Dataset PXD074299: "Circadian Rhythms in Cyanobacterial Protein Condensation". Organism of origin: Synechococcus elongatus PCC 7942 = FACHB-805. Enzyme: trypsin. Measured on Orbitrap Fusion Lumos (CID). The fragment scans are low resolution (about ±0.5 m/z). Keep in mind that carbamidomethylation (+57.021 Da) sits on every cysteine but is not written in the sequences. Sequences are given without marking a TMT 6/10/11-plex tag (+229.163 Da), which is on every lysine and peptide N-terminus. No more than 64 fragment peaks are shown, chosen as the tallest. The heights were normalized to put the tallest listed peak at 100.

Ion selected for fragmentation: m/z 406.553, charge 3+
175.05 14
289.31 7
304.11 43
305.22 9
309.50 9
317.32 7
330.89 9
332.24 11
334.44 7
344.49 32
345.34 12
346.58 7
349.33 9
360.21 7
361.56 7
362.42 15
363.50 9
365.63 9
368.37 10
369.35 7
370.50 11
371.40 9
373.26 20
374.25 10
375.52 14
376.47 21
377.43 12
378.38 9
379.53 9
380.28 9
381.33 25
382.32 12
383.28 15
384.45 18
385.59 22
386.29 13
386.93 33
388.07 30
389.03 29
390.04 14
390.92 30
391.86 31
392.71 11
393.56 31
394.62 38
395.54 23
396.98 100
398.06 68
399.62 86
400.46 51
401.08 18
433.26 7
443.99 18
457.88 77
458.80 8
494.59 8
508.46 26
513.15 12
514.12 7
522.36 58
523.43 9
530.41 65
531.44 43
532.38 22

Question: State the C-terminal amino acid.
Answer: R = arginine.

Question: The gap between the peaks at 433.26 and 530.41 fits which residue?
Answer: The difference is 97.15, which corresponds to proline (P), residue mass 97.05.

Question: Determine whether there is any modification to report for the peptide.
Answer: Negative.

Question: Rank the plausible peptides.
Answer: SSQRPEER (0.98)

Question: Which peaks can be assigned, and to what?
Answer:
175.05 y1
304.11 y2
433.26 y3
530.41 y4
317.32 b1
393.56 b5++
457.88 b6++
522.36 b7++
289.31 a1

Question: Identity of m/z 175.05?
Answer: m/z 175.05: y1, the last residue (R), charge 1+.